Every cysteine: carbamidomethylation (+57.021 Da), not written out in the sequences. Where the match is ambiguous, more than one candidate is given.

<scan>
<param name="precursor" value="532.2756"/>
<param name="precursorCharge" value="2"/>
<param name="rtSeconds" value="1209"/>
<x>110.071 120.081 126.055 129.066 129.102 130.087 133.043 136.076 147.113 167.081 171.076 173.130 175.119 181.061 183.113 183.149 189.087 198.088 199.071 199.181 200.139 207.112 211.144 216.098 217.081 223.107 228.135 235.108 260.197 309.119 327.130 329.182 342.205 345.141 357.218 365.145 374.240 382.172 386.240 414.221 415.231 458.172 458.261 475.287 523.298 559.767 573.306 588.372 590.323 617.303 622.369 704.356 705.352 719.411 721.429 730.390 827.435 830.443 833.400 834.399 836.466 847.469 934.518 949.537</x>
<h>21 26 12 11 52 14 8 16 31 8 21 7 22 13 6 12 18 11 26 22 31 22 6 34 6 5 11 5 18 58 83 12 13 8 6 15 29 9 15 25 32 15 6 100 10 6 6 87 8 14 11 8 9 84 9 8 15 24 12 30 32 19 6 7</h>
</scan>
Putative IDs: {"ESQMLTNLK": "very high"}
Modified residues: none; Molecular formula: C44H78N12O16S; Precursor mass error: -1.2 ppm; Matched intensity: 57%; Backbone bonds with an ion: 7 of 8; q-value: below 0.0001; Observed mass: 1062.537 Da
Assignments:
| m/z | ion |
|---|---|
| 475.287 | y4 |
| 588.372 | y5 |
| 719.411 | y6 |
| 327.130 | b3-H2O |
| 129.102 | y1-H2O |
| 216.098 | internal-SQ |
| 415.231 | y7-H2O++ |
| 200.139 | internal-NL-CO |
| 147.113 | y1 |
| 374.240 | y3 |
| 199.071 | b2-H2O |
| 830.443 | y7-NH3 |
| 847.469 | y7 |
| 189.087 | a2 |
| 260.197 | y2 |
| 458.172 | b4-H2O |
| 130.087 | y1-NH3 |
| 329.182 | internal-LTN |
| 228.135 | internal-NL |
| 198.088 | internal-SQ-H2O |
| 345.141 | b3 |
| 357.218 | y3-NH3 |
| 217.081 | b2 |
| 458.261 | y4-NH3 |

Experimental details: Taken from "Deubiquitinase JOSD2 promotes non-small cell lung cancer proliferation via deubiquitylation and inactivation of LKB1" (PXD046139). Sample organism: Homo sapiens. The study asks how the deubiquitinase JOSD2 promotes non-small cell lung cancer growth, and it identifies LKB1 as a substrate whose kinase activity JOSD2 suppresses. Experimental condition: material: cell lysate affinity pull-down. The protein sample was treated with trypsin for digestion. Fragmentation was carried out by HCD, with Q Exactive Plus as the instrument.